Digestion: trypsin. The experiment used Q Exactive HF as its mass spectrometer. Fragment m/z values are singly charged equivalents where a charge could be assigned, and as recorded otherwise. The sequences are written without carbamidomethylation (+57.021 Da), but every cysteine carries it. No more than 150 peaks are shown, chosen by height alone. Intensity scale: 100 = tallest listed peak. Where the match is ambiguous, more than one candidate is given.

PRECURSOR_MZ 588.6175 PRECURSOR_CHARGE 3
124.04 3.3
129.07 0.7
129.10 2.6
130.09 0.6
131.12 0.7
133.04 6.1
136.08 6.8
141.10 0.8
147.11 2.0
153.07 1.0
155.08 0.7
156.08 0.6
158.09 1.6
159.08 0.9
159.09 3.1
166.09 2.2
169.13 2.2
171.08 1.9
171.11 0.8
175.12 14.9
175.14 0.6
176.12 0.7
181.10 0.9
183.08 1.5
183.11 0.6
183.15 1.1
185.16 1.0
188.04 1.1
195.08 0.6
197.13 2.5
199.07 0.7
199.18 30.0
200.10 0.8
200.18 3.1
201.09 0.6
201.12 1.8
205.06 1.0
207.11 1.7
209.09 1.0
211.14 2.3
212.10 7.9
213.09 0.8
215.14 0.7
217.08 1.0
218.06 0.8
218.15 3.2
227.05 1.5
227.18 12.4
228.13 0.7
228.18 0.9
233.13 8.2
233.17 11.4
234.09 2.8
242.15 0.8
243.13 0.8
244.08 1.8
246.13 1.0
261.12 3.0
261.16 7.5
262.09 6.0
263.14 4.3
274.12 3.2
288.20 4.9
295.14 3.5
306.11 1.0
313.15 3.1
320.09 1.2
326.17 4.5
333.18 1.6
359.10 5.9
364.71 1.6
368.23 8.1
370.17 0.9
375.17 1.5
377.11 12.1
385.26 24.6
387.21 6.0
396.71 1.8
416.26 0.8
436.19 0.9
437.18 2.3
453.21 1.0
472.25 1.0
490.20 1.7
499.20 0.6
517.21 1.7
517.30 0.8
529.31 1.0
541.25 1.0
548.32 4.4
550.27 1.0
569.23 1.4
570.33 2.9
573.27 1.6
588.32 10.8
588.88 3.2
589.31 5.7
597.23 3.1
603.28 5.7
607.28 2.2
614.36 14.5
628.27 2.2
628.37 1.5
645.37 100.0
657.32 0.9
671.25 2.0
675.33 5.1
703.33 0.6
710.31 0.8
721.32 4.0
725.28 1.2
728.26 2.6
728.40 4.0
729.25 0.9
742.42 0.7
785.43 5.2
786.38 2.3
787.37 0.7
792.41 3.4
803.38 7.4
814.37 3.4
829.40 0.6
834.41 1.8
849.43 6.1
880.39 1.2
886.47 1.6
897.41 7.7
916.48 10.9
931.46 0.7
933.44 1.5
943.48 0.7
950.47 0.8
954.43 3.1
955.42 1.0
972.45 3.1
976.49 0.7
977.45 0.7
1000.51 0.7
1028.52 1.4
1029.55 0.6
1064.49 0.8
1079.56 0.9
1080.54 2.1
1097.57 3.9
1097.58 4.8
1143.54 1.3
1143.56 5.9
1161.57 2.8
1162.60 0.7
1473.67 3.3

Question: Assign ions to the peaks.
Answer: 175.12 y1, 288.20 y2, 385.26 y3, 548.32 y4, 645.37 y5, 792.41 y6, 396.71 y6(2+), 849.43 y7, 950.47 y8, 1161.57 y10, 227.18 b2, 387.21 b3, 603.28 b5, 814.37 b7, 972.45 b9, 158.09 y1-NH3, 368.23 y3-NH3, 728.40 y6-CH4SO, 364.71 y6-CH4SO(2+), 785.43 y7-CH4SO, 1097.58 y10-CH4SO, 1143.56 y10-H2O, 1473.67 y13-CH4SO, 897.41 b8-H2O, 954.43 b9-H2O, 955.42 b9-NH3, 199.18 a2, 786.38 a7, 159.08 internal-TG, 183.15 internal-PL-CO, 199.07 internal-TD-H2O, 205.06 internal-GM[Oxidation], 211.14 internal-PL, 212.10 internal-PN, 213.09 internal-DP, 217.08 internal-TD, 233.13 internal-PY-CO, 234.09 internal-CT-CO, 244.08 internal-CT-H2O, 261.12 internal-PY, 262.09 internal-CT, 295.14 internal-PNT-H2O, 306.11 internal-TGM[Oxidation], 313.15 internal-PNT, 359.10 internal-CTD-H2O, 370.17 internal-PNTG, 375.17 internal-ICT, 377.11 internal-CTD, 490.20 internal-ICTD, 517.21 internal-PNTGM[Oxidation], 133.04 imm. C(cam), 136.08 imm. Y, 176.12 y1 13C, 200.18 a2 13C

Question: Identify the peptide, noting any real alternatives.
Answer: IICTDPNTGM[Oxidation]PYPLR
Certainty: secure, 99%
Also possible: n/a

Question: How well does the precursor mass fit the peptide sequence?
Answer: Calculation gives m/z 588.6200, hence an error of -4.3 ppm.

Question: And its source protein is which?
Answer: Biotin carboxylase (SMACR_09567, A0A8S8ZG96), residues 1445 to 1459.

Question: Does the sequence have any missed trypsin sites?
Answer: No, none.